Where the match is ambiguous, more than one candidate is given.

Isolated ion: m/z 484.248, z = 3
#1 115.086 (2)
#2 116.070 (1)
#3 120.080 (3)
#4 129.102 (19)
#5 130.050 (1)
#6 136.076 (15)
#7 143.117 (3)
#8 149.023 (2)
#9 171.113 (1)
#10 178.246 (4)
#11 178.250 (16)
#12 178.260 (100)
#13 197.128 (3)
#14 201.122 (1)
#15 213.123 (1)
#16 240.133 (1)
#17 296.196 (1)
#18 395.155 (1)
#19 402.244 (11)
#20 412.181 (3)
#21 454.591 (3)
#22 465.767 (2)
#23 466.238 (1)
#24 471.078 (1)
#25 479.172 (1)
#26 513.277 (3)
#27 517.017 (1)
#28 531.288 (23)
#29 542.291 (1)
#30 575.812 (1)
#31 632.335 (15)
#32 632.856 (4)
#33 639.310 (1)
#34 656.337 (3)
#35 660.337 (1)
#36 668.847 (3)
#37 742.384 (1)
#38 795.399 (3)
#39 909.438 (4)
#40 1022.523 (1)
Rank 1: NGEKINYTEGRAV [firm, 99%]
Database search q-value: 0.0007
Taxon: Homo sapiens
Precursor neutral mass: 1449.722 Da
Residues the ladder does not order: G2-E3, G10-V13
Labelled peaks:
531.288: y5
136.076: immonium Y
632.335: y6
402.244: y4
909.438: y8
668.847: y12²⁺
656.337: b6
412.181: b4-NH3
513.277: y5-H2O
795.399: y7
575.812: y10²⁺
639.310: b6-NH3
660.337: y12-NH3²⁺
1022.523: y9
542.291: b5
171.113: y2-H2O

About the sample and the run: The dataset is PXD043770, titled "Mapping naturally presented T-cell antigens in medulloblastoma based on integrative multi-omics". Material from Homo sapiens was analysed. Recorded for this sample: material: brain tumor tissue; clinical group: medulloblastoma; extract: HLA class II immunoprecipitation (Tü39 and L243). There was no protease digestion in this experiment. Spectra were acquired by HCD fragmentation; the instrument was Orbitrap Fusion Lumos.